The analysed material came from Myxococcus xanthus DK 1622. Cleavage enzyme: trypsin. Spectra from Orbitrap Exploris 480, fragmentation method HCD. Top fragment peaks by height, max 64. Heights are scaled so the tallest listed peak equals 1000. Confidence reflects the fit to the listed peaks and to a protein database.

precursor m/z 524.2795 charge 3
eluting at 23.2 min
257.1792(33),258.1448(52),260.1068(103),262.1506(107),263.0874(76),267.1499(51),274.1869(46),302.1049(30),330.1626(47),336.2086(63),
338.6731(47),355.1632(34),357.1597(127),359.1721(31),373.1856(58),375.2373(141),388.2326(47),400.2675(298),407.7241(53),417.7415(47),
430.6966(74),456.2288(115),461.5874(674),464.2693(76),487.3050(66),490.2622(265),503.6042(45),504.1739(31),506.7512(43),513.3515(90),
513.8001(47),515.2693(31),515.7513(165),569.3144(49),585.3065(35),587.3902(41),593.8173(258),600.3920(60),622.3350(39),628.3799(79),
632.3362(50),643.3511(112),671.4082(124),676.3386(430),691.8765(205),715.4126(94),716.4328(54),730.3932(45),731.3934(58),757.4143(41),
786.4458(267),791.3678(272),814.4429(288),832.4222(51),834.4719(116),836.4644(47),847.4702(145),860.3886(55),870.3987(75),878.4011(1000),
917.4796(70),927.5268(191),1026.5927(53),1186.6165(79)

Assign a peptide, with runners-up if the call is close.
1) TSPVC[+57.0215]VLGEDIPKR, probability 99%

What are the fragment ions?
257.1792 (y4(2+)); 258.1448 (a3); 357.1597 (int PVC[+57.0215]); 359.1721 (int VC[+57.0215]V); 400.2675 (y3); 407.7241 (y7(2+)); 456.2288 (int PVC[+57.0215]V); 461.5874 (y12(3+)); 464.2693 (y8(2+)); 513.3515 (y4); 513.8001 (y9(2+)); 569.3144 (int PVC[+57.0215]VL); 585.3065 (y10-17(2+)); 593.8173 (y10(2+)); 628.3799 (y5); 643.3511 (y11(2+)); 691.8765 (y12(2+)); 757.4143 (y6); 814.4429 (y7); 927.5268 (y8); 1026.5927 (y9); 1186.6165 (y10)
Another precursor seems to contribute: GLSDWDISR, 2+, precursor 524.76. Ions: 262.1506 (y2); 375.2373 (y3); 490.2622 (y4); 676.3386 (y5); 791.3678 (y6); 878.4011 (y7)